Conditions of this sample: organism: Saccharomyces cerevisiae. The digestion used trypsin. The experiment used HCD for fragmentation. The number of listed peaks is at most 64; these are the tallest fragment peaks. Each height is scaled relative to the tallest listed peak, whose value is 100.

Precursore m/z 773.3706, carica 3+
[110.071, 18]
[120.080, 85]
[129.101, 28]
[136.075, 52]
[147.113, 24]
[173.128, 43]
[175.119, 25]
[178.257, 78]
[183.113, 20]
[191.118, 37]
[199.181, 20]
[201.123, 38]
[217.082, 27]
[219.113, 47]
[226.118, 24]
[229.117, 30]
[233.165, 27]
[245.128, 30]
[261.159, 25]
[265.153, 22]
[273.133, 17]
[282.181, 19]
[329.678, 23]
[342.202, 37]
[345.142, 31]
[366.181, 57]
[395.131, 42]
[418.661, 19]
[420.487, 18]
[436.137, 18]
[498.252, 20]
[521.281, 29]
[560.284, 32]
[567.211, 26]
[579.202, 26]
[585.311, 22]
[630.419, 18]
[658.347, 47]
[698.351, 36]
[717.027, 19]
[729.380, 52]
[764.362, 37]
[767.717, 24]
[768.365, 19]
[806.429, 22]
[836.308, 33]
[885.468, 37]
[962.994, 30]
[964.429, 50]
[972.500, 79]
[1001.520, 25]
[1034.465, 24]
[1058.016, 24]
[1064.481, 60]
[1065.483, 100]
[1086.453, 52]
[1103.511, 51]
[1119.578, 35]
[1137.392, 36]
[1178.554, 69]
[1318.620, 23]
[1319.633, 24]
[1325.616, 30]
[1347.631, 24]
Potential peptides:
1) [+27.9949]-DNHATYQLDLFSGVAHGFAAR (prob. 0.60)
Neutral mass: 2317.090 Da
Peak assignments: 120.08 imm F; 972.50 y10; 136.08 imm Y; 729.38 y7; 1086.45 b9; 658.35 y6; 395.13 b3; 342.20 LDL internal; 885.47 y9; 1119.58 y11; 560.28 y11++; 521.28 y5; 567.21 b5; 175.12 y1; 329.68 y6++; 110.07 imm H